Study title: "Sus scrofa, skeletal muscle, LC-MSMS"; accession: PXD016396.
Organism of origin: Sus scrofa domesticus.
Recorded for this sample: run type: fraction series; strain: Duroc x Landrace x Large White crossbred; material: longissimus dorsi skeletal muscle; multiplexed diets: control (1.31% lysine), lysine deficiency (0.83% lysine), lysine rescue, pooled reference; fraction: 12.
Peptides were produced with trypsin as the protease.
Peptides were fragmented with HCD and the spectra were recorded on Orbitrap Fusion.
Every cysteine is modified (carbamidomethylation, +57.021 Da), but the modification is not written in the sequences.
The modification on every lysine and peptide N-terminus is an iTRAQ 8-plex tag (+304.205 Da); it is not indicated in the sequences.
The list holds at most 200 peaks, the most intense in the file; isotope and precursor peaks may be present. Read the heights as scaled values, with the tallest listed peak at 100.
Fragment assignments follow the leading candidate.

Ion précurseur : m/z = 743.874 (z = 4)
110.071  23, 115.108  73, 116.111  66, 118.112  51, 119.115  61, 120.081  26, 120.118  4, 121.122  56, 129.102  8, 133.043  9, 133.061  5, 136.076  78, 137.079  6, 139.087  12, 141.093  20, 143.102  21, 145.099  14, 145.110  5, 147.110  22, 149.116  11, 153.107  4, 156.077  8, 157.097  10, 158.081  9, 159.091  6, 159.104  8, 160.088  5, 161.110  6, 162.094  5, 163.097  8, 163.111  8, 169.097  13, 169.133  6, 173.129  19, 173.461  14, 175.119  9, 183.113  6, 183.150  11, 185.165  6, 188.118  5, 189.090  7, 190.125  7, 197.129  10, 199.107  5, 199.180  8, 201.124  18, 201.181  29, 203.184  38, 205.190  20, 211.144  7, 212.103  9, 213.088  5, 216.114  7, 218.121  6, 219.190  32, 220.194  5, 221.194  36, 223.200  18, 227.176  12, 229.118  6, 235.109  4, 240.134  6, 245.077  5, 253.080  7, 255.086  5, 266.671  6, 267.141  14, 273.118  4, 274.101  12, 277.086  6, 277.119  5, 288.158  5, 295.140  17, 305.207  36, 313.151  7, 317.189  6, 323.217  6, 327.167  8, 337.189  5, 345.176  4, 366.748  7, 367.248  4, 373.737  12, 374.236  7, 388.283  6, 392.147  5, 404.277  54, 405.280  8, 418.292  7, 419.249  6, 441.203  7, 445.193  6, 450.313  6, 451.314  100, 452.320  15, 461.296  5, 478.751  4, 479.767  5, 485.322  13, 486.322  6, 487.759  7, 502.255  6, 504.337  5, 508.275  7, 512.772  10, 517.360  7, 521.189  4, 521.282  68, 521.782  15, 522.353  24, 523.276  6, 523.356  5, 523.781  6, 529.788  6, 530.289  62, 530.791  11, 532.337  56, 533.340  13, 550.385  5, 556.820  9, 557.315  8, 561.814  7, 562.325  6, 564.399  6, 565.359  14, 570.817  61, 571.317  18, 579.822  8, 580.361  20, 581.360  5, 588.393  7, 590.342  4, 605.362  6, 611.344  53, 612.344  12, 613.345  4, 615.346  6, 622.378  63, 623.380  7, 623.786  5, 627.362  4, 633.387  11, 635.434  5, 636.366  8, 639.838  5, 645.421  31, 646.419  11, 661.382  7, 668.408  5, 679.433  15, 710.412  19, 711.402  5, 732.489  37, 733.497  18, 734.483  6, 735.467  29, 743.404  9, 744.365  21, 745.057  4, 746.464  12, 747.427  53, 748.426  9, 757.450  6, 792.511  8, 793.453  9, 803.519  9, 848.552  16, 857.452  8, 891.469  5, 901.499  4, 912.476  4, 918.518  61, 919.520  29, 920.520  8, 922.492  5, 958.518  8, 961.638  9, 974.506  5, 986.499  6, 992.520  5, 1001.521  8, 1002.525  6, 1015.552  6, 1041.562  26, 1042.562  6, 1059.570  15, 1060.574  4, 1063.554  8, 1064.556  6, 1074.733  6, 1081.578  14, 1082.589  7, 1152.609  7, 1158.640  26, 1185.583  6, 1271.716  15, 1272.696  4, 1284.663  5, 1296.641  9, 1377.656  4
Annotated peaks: 451.314: y1 +K, 611.344: y2 +C, 710.412: y3 +V, 857.452: y4 +M[Oxidation], 986.499: y5 +E, 404.277: b1 +V, 532.337: b2 +Q, 645.421: b3 +I, 746.464: b4 +T, 918.518: b6 +GD, 1081.578: b7 +Y, 1152.609: b8 +A, 793.453: y4-CH4SO, 922.492: y5-CH4SO, 901.499: b6-NH3, 1063.554: b7-H2O, 504.337: a2, 274.101: internal-TGD, 345.176: internal-SGVT, 445.193: internal-TVED, 133.043: C(cam) immonium, 136.076: Y immonium, 115.108: reporter ion, 116.111: reporter ion, 118.112: reporter ion, 119.115: reporter ion, 120.118: reporter ion, 121.122: reporter ion, 137.079: Y immonium iso1, 405.280: b1 iso1, 452.320: y1 iso1, 533.340: b2 iso1, 612.344: y2 iso1, 613.345: y2 iso2, 646.419: b3 iso1, 919.520: b6 iso1, 920.520: b6 iso2, 1064.556: b7-H2O iso1, 1082.589: b7 iso1
Plausible peptides:
  VQITGDYASGVTVEDFEM[Oxidation]VCK (99%)
Mods: oxidation on M18 | Molecular formula: C115[13C]14H206N30[15N]2O43S2 | Explained intensity: 35% | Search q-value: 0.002 | Protein's organism: Sus scrofa | Residues whose order the peaks leave open: G5-D6, S9-F16